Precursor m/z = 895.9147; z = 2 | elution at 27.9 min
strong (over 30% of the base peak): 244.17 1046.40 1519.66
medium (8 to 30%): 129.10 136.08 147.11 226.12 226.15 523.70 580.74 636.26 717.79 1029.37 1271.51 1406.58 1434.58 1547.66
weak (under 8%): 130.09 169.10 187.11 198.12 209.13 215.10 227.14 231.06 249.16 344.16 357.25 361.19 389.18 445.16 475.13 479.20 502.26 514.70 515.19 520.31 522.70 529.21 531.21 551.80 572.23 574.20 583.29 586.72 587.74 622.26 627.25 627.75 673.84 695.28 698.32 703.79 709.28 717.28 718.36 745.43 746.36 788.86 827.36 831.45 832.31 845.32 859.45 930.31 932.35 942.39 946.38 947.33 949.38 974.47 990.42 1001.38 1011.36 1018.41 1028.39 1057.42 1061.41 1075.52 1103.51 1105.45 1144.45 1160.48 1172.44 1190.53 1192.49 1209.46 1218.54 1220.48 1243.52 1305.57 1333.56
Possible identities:
  VDDDEDRSNPQYIPK (very high, 99%)
PTMs: none
Formula: C75H115N21O30
Monoisotopic mass: 1789.8119 Da
Precursor error: +1.7 ppm
Intensity explained: 81%
Cleavages seen: 12 of 14
Measured neutral mass: 1789.815 Da
Residues the ladder does not order: V1-D2
What each peak is:
y1-18 129.10
y1-17 130.09
imm Y 136.08
y1 147.11
a2 187.11
internal PQ-28 198.12
b2 215.10
internal PQ 226.12
y2-18 226.15
y2-17 227.14
internal DD 231.06
y2 244.17
y3 357.25
internal PQY 389.18
b4 445.16
internal DDDE 475.13
internal PQYI 502.26
b9-18^2 514.70
b9-17^2 515.19
y4 520.31
b9^2 523.70
y9^2 551.80
b10^2 572.23
b5 574.20
b11-18^2 627.25
b11-17^2 627.75
b11^2 636.26
y11^2 673.84
b12-17^2 709.28
b12^2 717.79
y6 745.43
y13^2 788.86
b7 845.32
b8 932.35
a9 1018.41
b9-18 1028.39
b9-17 1029.37
b9 1046.40
a11 1243.52
b11 1271.51
a12 1406.58
b12 1434.58
a13 1519.66
b13 1547.66

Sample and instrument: The digestion used trypsin. Acquisition instrument: Orbitrap Fusion.